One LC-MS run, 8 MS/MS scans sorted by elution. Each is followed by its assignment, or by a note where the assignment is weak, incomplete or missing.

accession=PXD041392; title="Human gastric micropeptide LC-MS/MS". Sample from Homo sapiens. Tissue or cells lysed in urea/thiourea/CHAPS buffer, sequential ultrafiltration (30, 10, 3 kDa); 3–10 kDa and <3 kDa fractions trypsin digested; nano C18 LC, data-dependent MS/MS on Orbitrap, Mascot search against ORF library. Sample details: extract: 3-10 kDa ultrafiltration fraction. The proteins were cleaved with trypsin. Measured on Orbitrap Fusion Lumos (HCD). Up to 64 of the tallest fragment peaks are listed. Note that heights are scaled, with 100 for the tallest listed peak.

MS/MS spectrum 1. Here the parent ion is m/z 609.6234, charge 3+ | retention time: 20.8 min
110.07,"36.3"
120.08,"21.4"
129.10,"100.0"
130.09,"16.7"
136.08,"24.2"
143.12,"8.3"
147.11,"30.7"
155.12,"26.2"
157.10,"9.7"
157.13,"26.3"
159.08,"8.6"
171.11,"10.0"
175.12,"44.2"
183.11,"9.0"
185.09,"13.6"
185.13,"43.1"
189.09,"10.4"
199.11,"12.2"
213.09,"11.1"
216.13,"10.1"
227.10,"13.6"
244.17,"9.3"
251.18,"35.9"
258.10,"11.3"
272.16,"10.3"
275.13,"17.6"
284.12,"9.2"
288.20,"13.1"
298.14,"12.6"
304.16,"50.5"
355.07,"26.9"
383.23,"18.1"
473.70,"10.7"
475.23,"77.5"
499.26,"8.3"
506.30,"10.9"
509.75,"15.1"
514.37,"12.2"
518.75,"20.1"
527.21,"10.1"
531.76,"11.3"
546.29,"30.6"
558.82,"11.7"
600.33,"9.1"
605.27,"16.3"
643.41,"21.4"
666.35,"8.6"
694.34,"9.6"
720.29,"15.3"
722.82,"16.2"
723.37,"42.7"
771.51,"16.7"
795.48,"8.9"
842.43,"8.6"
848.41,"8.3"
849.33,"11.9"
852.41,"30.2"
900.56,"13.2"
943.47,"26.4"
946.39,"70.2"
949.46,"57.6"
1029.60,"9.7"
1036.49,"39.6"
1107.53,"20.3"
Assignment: (+26.02)-IKDPDASKPEDWDER (probable)
Theoretical neutral mass: 1825.8483 Da | Protein's organism: Homo sapiens | Order taken from the database: I1-D3, P4-A6, S7-K8, W12-D13
What each peak is: 175.12 [y1] | 183.11 [b3-H2O++] | 251.18 [b2-NH3] | 284.12 [PDA internal] | 304.16 [y2] | 383.23 [b3] | 473.70 [y7++] | 605.27 [y4] | 666.35 [b6] | 720.29 [y5] | 722.82 [y12++] | 849.33 [y6] | 946.39 [y7]

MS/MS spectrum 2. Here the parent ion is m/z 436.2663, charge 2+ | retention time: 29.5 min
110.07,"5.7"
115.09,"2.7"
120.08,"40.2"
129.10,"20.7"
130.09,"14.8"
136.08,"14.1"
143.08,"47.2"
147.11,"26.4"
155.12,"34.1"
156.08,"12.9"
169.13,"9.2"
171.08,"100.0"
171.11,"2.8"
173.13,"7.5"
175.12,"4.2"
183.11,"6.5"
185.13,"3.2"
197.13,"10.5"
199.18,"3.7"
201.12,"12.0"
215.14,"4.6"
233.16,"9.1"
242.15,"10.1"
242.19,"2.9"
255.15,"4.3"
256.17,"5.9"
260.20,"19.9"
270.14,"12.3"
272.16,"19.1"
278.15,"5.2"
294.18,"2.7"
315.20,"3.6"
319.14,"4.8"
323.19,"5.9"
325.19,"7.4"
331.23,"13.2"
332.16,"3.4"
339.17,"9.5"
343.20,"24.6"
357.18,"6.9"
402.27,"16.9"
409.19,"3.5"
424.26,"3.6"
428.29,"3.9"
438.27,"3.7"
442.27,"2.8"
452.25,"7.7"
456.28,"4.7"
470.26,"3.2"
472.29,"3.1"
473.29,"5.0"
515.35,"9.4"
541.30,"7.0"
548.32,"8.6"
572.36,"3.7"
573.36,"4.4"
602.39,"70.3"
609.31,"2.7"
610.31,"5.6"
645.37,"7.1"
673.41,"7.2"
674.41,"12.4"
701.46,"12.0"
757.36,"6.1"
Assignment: (+26.02)-SGVSLAALK (probable)
Theoretical neutral mass: 870.5175 Da | Order taken from the database: S1-G2
What each peak is: 129.10 [y1-H2O] | 130.09 [y1-NH3] | 143.08 [a2] | 147.11 [y1] | 171.08 [b2] | 173.13 [SL-CO internal] | 183.11 [SL-H2O internal] | 185.13 [LA internal] | 201.12 [SL internal] | 242.15 [a3] | 242.19 [y2-H2O] | 260.20 [y2] | 270.14 [b3] | 272.16 [SLA internal] | 331.23 [y3] | 339.17 [b4-H2O] | 343.20 [SLAA internal] | 357.18 [b4] | 402.27 [y4] | 442.27 [a5] | 452.25 [b5-H2O] | 470.26 [b5] | 515.35 [y5] | 541.30 [b6] | 602.39 [y6] | 701.46 [y7]

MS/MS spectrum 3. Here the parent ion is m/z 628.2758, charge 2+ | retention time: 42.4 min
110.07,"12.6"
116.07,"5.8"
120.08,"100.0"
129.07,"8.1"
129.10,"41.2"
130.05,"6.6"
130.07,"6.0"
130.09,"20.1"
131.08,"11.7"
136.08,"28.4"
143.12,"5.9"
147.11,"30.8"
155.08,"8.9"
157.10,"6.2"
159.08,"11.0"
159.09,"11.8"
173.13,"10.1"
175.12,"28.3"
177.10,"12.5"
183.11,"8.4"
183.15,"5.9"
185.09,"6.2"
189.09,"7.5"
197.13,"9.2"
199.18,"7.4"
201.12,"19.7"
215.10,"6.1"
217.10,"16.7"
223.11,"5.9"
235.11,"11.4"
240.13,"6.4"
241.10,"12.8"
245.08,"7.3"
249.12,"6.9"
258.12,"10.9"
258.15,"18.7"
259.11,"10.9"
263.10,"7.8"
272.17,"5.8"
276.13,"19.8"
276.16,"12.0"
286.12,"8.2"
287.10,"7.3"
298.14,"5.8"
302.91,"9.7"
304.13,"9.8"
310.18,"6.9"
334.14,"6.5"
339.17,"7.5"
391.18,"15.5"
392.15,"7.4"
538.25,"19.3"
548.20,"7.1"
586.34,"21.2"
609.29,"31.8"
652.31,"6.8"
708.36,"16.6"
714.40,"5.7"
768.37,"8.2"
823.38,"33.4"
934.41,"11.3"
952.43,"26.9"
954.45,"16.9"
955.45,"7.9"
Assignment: (+42.01)-NFEDVAFDEK (favoured)
What each peak is: 120.08 [immonium F] | 129.07 [a1] | 129.10 [y1-H2O] | 130.09 [y1-NH3] | 147.11 [y1] | 215.10 [DV internal] | 235.11 [FD-CO internal] | 245.08 [ED internal] | 263.10 [FD internal] | 276.13 [a2] | 286.12 [b2-H2O] | 287.10 [b2-NH3] | 304.13 [b2] | 334.14 [AFD internal] | 391.18 [y3] | 392.15 [FED internal] | 538.25 [y4] | 548.20 [b4] | 609.29 [y5] | 708.36 [y6] | 823.38 [y7] | 934.41 [y8-H2O] | 952.43 [y8]

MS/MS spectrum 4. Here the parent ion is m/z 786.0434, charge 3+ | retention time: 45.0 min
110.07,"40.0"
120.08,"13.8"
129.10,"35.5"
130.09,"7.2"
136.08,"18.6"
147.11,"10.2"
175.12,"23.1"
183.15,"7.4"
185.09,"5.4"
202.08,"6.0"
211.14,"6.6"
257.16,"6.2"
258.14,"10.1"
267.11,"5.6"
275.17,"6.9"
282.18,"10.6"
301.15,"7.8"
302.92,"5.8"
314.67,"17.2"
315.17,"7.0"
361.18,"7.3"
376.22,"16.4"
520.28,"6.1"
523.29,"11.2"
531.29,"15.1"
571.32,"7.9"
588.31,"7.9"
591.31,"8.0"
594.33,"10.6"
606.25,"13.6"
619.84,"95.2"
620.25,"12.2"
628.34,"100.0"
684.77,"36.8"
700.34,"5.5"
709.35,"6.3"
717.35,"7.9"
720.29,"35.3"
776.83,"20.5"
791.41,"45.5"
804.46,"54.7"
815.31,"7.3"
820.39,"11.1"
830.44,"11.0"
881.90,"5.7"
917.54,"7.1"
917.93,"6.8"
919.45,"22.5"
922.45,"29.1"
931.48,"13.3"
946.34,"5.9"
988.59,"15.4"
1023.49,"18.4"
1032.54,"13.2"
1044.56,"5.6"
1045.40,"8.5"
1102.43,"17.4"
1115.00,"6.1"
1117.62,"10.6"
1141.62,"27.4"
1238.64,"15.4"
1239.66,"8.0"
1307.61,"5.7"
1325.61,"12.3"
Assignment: KDLYANNVMSGGT(-18.01)TMYPGIADR (outside chance); alternatively KDLYANNVMS(-18.01)GGTTMYPGIADR (outside chance)
What each peak is under the best match: 136.08 [immonium Y] | 175.12 [y1] | 202.08 [SGG internal] | 314.67 [y6++] | 361.18 [y3] | 520.28 [b4] | 531.29 [y5] | 591.31 [b5] | 628.34 [y6] | 791.41 [y7] | 922.45 [y8] | 1023.49 [y9] | 1307.61 [y13]

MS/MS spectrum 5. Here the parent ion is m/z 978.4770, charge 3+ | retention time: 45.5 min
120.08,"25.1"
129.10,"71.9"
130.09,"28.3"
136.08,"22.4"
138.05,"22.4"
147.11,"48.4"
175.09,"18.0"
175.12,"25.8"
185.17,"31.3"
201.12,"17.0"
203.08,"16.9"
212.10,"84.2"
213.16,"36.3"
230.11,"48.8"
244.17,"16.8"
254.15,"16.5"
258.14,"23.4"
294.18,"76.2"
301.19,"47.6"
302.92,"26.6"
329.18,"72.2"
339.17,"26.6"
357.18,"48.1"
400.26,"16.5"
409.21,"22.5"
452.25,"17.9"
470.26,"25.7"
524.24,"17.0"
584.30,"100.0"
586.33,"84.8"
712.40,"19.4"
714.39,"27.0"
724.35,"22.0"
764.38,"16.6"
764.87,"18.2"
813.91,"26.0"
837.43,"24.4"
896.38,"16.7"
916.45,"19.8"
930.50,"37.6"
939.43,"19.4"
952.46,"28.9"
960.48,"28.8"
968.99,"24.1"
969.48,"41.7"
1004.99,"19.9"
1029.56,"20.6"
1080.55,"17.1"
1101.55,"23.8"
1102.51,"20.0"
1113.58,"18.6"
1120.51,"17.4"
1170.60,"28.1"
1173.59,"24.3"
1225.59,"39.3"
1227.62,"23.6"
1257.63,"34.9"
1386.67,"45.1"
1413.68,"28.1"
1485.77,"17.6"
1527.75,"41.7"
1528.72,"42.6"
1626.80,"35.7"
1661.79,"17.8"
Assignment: AMEEMNGKDLEGENIEIVFAKPPDQK as its M+1 isotope (outside chance); alternatively AMEEMN(+0.98)GKDLEGENIEIVFAKPPDQK (outside chance); alternatively AMEEMNGKDLEGEN(+0.98)IEIVFAKPPDQK (outside chance)
What each peak is under the best match: 120.08 [immonium F] | 129.10 [y1-H2O] | 130.09 [y1-NH3] | 147.11 [y1] | 175.09 [a2] | 203.08 [b2] | 258.14 [y2-NH3] | 584.30 [y5] | 712.40 [y6] | 930.50 [y8] | 1029.56 [y9] | 1227.62 [y22-H2O++]

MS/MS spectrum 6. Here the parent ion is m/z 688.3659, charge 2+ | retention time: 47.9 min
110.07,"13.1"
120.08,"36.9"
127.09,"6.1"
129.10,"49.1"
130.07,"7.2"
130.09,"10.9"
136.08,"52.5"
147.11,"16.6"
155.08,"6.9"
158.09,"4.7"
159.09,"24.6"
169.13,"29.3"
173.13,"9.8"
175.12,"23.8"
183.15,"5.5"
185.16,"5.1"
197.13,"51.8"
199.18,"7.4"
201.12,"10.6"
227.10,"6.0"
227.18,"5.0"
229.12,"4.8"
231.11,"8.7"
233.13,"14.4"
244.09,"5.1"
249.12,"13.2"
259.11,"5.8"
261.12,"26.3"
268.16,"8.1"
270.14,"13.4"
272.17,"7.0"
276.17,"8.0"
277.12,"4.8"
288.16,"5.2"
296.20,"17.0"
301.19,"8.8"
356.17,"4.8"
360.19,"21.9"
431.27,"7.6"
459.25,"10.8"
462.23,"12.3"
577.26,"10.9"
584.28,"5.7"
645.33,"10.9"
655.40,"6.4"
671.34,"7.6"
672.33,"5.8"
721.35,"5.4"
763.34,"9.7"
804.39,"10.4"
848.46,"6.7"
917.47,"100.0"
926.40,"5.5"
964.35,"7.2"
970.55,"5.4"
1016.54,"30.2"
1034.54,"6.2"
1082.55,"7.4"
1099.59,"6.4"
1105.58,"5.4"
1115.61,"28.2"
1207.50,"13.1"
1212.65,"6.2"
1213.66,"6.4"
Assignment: YPVVPVHLDTTI plus a sodium ion in place of a proton (+21.982 Da), site not determined (probable)
Protein's organism: Homo sapiens
What each peak is: 110.07 [immonium H] | 136.08 [immonium Y] | 233.13 [a2] | 261.12 [b2] | 296.20 [PVV internal] | 360.19 [b3] | 431.27 [a4] | 459.25 [b4] | 584.28 [y5] | 721.35 [y6] | 917.47 [y8] | 1016.54 [y9] | 1115.61 [y10] | 1212.65 [y11] | 1213.66 [y11 iso1]

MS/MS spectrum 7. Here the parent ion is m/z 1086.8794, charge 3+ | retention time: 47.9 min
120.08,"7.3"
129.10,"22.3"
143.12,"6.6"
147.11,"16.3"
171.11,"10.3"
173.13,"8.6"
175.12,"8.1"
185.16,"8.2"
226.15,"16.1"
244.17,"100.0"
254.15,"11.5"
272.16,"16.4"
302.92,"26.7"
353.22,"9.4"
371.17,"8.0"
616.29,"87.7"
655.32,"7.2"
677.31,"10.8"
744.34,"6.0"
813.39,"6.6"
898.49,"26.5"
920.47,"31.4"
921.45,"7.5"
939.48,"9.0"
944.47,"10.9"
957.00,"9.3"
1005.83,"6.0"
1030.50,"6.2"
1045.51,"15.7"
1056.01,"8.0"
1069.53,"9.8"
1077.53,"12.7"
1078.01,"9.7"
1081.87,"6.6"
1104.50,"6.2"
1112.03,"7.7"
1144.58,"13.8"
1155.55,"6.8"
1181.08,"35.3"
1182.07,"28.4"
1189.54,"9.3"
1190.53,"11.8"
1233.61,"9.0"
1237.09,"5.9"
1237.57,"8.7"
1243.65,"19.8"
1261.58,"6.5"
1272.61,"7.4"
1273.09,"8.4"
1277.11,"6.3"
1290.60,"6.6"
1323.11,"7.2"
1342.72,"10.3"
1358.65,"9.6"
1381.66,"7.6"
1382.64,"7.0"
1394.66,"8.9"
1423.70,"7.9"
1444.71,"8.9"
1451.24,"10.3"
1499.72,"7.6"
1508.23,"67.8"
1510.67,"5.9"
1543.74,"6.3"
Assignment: GITVTAYSPLGSPDRPWAKPEDPSLLEDPK with a sodium ion in place of a proton (+21.982 Da); the site is not settled (uncertain)
What each peak is: 129.10 [y1-H2O] | 143.12 [a2] | 147.11 [y1] | 171.11 [b2] | 226.15 [y2-H2O] | 244.17 [y2] | 254.15 [b3-H2O] | 272.16 [b3] | 353.22 [b4-H2O] | 898.49 [y8] | 939.48 [y16++] | 1181.08 [b22++] | 1233.61 [y22++] | 1358.65 [y24++] | 1381.66 [b14] | 1444.71 [y26++] | 1499.72 [b28-NH3++] | 1508.23 [b28++]

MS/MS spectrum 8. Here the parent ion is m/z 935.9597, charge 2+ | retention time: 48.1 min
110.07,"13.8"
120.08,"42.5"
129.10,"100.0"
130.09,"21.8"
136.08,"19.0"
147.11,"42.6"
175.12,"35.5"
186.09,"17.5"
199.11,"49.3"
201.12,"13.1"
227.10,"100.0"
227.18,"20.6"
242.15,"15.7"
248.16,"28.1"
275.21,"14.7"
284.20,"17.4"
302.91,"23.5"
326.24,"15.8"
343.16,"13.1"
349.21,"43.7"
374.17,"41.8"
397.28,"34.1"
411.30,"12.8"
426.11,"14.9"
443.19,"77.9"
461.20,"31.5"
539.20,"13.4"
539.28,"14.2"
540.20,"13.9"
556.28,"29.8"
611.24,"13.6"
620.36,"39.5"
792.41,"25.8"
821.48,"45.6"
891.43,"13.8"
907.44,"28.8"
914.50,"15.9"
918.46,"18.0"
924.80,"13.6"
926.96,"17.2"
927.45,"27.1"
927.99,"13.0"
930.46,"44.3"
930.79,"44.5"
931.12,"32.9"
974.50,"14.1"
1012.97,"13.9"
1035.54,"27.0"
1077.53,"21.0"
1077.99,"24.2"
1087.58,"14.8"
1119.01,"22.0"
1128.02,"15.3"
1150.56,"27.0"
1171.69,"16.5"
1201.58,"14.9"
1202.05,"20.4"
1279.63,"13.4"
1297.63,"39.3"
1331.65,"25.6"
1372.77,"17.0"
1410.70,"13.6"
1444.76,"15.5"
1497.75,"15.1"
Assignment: (+26.02)-EAFSLFDKDGDGTITTK (probable)
Theoretical neutral mass: 1869.8996 Da | Protein's organism: Homo sapiens | Order taken from the database: E1-A2, G10-D11, G12-I14
What each peak is: 120.08 [immonium F] | 129.10 [y1-H2O] | 130.09 [y1-NH3] | 147.11 [y1] | 199.11 [a2] | 201.12 [SL internal] | 227.10 [b2] | 248.16 [y2] | 349.21 [y3] | 374.17 [b3] | 443.19 [b4-H2O] | 461.20 [b4] | 556.28 [b5-H2O] | 620.36 [y6] | 792.41 [y8] | 907.44 [y9] | 926.96 [precursor-H2O++] | 927.45 [precursor-NH3++] | 1035.54 [y10] | 1150.56 [y11] | 1279.63 [y12-H2O] | 1297.63 [y12] | 1410.70 [y13] | 1497.75 [y14]